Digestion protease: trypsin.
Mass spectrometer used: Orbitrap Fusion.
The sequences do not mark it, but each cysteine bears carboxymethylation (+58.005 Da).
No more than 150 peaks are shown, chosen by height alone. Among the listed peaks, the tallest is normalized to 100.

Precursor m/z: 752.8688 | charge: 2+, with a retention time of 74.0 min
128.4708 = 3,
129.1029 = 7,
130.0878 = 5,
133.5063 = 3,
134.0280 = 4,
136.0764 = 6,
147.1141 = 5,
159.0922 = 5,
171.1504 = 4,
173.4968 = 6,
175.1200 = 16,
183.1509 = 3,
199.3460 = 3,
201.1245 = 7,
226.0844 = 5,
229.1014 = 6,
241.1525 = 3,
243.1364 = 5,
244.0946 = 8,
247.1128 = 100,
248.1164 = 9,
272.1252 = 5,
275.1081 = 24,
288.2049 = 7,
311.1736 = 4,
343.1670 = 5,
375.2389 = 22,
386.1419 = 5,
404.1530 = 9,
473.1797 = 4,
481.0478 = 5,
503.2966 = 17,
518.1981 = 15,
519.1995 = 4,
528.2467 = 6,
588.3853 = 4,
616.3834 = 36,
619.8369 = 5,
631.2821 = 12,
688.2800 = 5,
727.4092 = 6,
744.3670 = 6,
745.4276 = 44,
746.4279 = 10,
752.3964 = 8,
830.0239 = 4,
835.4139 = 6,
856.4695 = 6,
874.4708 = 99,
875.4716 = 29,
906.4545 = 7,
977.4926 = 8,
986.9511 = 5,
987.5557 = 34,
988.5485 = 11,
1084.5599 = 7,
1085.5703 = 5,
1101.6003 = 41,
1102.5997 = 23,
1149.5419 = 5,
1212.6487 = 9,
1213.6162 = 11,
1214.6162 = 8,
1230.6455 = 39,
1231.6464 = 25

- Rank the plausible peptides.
  1. CIENLEELQSLR [high]

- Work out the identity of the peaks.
  134.0280 → a1
175.1200 → y1
201.1245 → int SL
226.0844 → int EN-H2O
243.1364 → int IE
244.0946 → int EN
247.1128 → a2
248.1164 → a2 isotope
275.1081 → b2
288.2049 → y2
375.2389 → y3
386.1419 → b3-H2O
404.1530 → b3
503.2966 → y4
518.1981 → b4
519.1995 → b4 isotope
616.3834 → y5
631.2821 → b5
727.4092 → y6-H2O
744.3670 → prec-NH3 2+
745.4276 → y6
746.4279 → y6 isotope
874.4708 → y7
875.4716 → y7 isotope
987.5557 → y8
1101.6003 → y9
1102.5997 → y9 isotope
1213.6162 → y10-NH3
1214.6162 → y10-NH3 isotope
1230.6455 → y10
1231.6464 → y10 isotope

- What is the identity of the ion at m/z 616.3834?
  It is y5 at m/z 616.3834: the last 5 residues (LQSLR), charge 1+.

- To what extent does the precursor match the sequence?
  That is an error of -0.6 ppm, since the calculated m/z is 752.8692.

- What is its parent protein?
  Protein phosphatase 1 regulatory subunit 7 (Ppp1r7, Q3UM45), residues 113 to 124.

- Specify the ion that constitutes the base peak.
  mz=247.1128; ion=a2; description=the first 2 residues (CI), charge 1+, minus CO